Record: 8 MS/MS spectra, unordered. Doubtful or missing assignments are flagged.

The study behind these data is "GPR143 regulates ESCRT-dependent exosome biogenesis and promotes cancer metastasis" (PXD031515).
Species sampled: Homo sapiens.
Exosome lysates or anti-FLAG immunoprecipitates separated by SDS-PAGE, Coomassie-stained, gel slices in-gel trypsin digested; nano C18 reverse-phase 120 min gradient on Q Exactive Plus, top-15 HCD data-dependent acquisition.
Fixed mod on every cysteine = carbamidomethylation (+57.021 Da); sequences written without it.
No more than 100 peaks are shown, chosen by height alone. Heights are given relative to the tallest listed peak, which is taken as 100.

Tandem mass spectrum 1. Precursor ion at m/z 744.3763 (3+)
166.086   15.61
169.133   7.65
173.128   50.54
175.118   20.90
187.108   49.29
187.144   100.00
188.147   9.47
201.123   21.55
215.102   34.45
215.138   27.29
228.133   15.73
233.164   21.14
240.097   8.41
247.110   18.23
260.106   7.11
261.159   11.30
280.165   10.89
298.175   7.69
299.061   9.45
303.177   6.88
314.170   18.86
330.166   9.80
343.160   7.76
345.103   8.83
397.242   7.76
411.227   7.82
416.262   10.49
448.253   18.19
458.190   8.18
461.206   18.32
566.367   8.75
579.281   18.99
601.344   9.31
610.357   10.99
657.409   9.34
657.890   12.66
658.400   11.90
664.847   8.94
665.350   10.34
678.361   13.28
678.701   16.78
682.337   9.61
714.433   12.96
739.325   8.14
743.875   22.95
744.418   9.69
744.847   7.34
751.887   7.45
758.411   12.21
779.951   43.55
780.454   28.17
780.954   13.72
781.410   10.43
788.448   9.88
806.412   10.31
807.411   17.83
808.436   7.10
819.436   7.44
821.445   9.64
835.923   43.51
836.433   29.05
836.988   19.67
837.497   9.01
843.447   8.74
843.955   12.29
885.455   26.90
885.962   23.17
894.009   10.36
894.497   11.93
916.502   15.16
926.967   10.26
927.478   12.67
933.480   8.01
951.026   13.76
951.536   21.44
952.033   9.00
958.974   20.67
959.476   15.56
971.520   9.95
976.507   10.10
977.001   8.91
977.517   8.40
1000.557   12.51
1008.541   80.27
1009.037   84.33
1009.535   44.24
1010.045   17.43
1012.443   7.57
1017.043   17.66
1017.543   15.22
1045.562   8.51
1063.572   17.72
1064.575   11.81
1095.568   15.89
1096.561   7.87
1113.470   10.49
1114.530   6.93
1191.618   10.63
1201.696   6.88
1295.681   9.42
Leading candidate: DVVM[Oxidation]VGLGDHQFQMQLLQR picked at isotope +1 (very high)
Annotation: 175.118 [y1], 303.177 [y2], 416.262 [y3], 657.409 [y5], 788.448 [y6], 916.502 [y7], 1063.572 [y8], 1191.618 [y9], 664.847 [y10^2+], 807.411 [y13^2+], 835.923 [y14^2+], 885.455 [y15^2+], 958.974 [y16^2+], 215.102 [b2], 314.170 [b3], 461.206 [b4], 926.967 [y16-64^2+], 187.108 [a2], 228.133 [internal GLG], 343.160 [internal GLGD], 665.350 [y10^2+ 13C], 836.433 [y14^2+ 13C], 885.962 [y15^2+ 13C], 927.478 [y16-64^2+ 13C], 959.476 [y16^2+ 13C], 1064.575 [y8 13C]

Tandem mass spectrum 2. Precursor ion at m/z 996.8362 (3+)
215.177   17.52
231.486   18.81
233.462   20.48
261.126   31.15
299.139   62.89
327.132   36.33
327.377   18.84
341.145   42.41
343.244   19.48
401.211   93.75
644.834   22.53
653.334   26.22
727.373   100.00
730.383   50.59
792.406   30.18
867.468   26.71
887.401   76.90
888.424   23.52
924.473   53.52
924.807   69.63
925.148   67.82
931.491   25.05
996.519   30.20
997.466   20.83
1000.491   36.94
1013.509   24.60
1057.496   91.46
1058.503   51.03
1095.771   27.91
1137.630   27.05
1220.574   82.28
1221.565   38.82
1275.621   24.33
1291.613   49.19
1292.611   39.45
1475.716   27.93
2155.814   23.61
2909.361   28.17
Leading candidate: not identified

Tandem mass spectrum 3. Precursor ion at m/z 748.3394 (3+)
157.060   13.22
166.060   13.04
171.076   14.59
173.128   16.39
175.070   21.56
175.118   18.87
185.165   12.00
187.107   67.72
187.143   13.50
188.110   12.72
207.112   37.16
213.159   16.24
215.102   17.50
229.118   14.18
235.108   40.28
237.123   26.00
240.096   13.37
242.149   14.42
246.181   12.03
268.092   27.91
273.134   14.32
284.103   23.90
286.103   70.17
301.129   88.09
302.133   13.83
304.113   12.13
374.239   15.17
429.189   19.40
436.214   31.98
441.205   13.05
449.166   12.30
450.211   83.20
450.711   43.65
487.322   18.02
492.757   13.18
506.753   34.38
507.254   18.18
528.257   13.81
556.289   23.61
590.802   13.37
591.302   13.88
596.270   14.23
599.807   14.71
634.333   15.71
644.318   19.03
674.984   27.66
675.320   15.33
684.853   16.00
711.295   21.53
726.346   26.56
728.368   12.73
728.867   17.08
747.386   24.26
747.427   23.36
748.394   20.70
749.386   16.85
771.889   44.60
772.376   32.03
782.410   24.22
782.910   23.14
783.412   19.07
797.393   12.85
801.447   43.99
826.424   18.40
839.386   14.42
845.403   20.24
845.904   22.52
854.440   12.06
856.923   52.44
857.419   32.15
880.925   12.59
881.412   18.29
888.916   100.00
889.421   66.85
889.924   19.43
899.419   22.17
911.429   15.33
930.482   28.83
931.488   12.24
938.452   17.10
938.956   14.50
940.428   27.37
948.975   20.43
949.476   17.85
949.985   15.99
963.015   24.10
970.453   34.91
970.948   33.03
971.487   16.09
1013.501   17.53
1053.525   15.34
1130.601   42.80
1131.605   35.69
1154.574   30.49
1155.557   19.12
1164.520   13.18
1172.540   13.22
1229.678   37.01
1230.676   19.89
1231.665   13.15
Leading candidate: unknown

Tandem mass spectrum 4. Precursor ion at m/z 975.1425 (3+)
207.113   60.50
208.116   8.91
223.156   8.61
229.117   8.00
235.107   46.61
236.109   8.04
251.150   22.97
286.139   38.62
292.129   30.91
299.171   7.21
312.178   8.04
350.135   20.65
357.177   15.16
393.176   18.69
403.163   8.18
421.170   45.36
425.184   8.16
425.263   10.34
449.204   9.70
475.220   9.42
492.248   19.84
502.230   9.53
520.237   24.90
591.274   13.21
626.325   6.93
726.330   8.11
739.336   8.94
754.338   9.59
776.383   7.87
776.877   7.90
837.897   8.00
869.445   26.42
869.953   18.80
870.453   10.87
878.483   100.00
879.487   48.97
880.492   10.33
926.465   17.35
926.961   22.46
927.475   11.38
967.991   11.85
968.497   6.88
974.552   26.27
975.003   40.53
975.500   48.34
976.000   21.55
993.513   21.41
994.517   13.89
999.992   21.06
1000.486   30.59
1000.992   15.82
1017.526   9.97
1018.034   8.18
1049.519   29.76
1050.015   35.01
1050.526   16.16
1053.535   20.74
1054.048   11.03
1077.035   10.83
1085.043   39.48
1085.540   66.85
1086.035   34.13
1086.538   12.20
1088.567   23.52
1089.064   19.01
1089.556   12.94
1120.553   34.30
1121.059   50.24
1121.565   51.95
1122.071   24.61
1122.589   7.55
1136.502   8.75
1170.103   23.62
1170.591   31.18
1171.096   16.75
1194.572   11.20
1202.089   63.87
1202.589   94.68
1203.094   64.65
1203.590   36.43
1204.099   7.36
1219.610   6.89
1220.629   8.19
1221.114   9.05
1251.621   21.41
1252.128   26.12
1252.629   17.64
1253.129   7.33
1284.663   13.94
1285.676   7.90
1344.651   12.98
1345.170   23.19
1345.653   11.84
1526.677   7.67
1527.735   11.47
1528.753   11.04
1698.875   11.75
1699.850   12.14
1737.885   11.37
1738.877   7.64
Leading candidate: AYGEVYAAVM[Oxidation]NPINEYKDPENILHR picked at isotope +1 (very high)
Annotation: 312.178 [y2], 425.263 [y3], 878.483 [y7], 993.513 [y8], 1284.663 [y10], 1527.735 [y12], 1737.885 [y14], 869.445 [y14^2+], 926.465 [y15^2+], 999.992 [y16^2+], 1049.519 [y17^2+], 1085.043 [y18^2+], 1120.553 [y19^2+], 1202.089 [y20^2+], 1251.621 [y21^2+], 1344.651 [y23^2+], 235.107 [b2], 292.129 [b3], 421.170 [b4], 520.237 [b5], 754.338 [b7], 967.991 [y16-64^2+], 1017.526 [y17-64^2+], 1088.567 [y19-64^2+], 1170.103 [y20-64^2+], 1219.610 [y21-64^2+], 403.163 [b4-18], 502.230 [b5-18], 207.113 [a2], 393.176 [a4], 492.248 [a5], 223.156 [internal LH-28], 229.117 [internal EV], 251.150 [internal LH], 286.139 [internal GEV], 350.135 [internal YGE], 357.177 [internal INE], 449.204 [internal YGEV], 208.116 [a2 13C], 236.109 [b2 13C], 869.953 [y14^2+ 13C], 870.453 [y14^2+ 13C2], 879.487 [y7 13C], 880.492 [y7 13C2], 926.961 [y15^2+ 13C], 927.475 [y15^2+ 13C2], 968.497 [y16-64^2+ 13C], 994.517 [y8 13C], 1000.486 [y16^2+ 13C], 1000.992 [y16^2+ 13C2], 1018.034 [y17-64^2+ 13C], 1050.015 [y17^2+ 13C], 1050.526 [y17^2+ 13C2], 1085.540 [y18^2+ 13C], 1086.035 [y18^2+ 13C2], 1086.538 [y18^2+ 13C3], 1089.064 [y19-64^2+ 13C], 1089.556 [y19-64^2+ 13C2], 1121.059 [y19^2+ 13C], 1121.565 [y19^2+ 13C2], 1122.071 [y19^2+ 13C3], 1170.591 [y20-64^2+ 13C], 1171.096 [y20-64^2+ 13C2], 1202.589 [y20^2+ 13C], 1203.094 [y20^2+ 13C2], 1203.590 [y20^2+ 13C3], 1252.128 [y21^2+ 13C], 1252.629 [y21^2+ 13C2], 1253.129 [y21^2+ 13C3], 1285.676 [y10 13C], 1345.170 [y23^2+ 13C], 1345.653 [y23^2+ 13C2], 1528.753 [y12 13C], 1738.877 [y14 13C]

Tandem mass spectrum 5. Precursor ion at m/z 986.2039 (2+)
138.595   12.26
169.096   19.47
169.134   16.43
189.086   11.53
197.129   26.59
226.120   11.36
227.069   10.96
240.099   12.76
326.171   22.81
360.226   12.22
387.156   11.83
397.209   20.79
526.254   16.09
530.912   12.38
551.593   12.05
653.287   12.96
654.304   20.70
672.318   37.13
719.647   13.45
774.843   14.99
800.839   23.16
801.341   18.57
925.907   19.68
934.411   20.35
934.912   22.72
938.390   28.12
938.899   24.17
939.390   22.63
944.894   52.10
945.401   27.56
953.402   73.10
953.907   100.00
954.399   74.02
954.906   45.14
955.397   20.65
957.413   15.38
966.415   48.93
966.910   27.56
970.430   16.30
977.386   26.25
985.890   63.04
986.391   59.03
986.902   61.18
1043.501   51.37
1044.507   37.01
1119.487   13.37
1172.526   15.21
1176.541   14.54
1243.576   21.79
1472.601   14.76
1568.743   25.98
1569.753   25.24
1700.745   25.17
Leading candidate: no reliable match

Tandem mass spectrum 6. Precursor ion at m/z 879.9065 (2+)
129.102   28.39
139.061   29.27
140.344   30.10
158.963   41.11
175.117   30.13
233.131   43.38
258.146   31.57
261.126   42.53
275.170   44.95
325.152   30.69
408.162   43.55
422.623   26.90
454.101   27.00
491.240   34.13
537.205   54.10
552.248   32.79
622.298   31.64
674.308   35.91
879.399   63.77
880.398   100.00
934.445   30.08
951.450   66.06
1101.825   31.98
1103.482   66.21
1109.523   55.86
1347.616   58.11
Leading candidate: unidentified

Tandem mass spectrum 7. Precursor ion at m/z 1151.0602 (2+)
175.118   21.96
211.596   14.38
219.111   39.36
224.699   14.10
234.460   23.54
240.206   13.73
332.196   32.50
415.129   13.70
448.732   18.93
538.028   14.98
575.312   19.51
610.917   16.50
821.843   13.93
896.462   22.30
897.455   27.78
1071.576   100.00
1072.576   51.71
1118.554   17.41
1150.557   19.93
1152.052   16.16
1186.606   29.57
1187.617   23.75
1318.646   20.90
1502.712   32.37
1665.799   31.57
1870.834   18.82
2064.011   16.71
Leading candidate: unidentified

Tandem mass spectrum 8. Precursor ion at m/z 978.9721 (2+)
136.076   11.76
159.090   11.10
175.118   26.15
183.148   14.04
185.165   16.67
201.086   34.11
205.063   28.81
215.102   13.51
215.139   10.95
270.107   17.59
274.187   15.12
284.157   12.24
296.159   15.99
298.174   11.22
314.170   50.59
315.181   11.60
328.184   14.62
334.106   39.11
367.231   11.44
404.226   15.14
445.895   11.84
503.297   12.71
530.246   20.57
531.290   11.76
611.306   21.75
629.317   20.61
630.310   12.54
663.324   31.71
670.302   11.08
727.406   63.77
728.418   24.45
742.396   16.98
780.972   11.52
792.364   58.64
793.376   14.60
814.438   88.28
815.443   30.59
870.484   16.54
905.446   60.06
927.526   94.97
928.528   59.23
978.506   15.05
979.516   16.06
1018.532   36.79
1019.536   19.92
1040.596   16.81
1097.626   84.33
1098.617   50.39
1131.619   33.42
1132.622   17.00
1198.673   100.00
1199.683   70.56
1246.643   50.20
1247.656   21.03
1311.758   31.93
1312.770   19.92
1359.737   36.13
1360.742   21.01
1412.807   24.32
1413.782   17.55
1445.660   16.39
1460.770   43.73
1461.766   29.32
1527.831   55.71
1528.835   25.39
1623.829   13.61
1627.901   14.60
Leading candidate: GM[Oxidation]EYTLDLLLECVTQR (very high)
Annotation: 175.118 [y1], 404.226 [y3], 503.297 [y4], 663.324 [y5], 792.364 [y6], 905.446 [y7], 1018.532 [y8], 1131.619 [y9], 1246.643 [y10], 1359.737 [y11], 1460.770 [y12], 1623.829 [y13], 205.063 [b2], 334.106 [b3], 270.107 [b3-64], 136.076 [Y immonium], 793.376 [y6 13C], 1019.536 [y8 13C], 1132.622 [y9 13C], 1247.656 [y10 13C], 1360.742 [y11 13C], 1461.766 [y12 13C]